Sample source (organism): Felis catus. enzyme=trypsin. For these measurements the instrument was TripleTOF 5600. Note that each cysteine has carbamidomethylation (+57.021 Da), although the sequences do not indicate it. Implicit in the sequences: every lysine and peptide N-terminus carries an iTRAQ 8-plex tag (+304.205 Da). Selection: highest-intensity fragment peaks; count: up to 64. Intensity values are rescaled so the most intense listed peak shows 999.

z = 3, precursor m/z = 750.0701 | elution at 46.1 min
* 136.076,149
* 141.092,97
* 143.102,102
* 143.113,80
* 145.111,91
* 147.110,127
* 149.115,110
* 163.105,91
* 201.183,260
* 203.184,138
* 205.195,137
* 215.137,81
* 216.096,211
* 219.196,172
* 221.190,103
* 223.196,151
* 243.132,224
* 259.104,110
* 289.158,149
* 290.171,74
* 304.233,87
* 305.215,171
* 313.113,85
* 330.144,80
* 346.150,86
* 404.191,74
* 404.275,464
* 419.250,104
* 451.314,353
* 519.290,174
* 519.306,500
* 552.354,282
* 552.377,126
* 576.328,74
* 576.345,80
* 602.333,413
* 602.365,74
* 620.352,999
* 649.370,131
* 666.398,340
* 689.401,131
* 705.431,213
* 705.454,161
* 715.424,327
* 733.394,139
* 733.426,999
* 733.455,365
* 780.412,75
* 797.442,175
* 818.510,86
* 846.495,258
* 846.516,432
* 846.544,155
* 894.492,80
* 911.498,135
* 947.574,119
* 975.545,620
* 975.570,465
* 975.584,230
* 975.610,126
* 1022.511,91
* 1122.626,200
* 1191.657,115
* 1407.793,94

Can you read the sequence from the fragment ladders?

The neutral mass is 2247.188 Da for the 3+ precursor at m/z 750.0701.

Reading from the C-terminal end, the y series starts at water plus a proton (19.018):
y1 451.314: +432.296 = K(+304.21)
y2 552.354: +101.040 = T
y3 666.398: +114.044 = N
y4 797.442: +131.044 = M
y5 911.498: +114.056 = N
The gap from the last y ion to the whole peptide (MH+) is 1336.70, which corresponds to residues left unassigned

b ladder from the N-terminus, baseline proton = 1.007:
b1 404.275: +403.268 = V with the terminal +304.21
b2 519.306: +115.031 = D
b3 620.352: +101.046 = T
b4 733.426: +113.074 = L/I
b5 846.516: +113.090 = L/I
b6 975.570: +129.054 = E
b7 1122.626: +147.056 = F

Given the precursor mass, the b ion at 1122.626 and the y ion at 911.498 break bonds that are 215.08 apart: a gap, perhaps N + T, or Q + S

These steps get as far as VDTLLEF[gap 215.08]NMNTK, leaving the gaps open. Any L could be I.

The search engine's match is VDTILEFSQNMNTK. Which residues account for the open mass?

215.08 = SQ (calculated 215.091)
Peptide mass: 2247.203 Da (calculated).

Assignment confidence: confident
Peaks accounted for: 620.35 is b(3) | 733.43 is b(4) | 519.31 is b(2) | 975.57 is b(6) | 404.28 is b(1) | 846.52 is b(5) | 602.33 is b(3)-H2O | 451.31 is y(1) | 666.40 is y(3) | 715.42 is b(4)-H2O | 552.35 is y(2) | 243.13 is internal LE | 216.10 is internal SQ | 1122.63 is b(7) | 797.44 is y(4) | 911.50 is y(5) | 649.37 is y(3)-NH3 | 1191.66 is b(8)-H2O | 1022.51 is y(6)-NH3 | 215.14 is internal TI | 780.41 is y(4)-NH3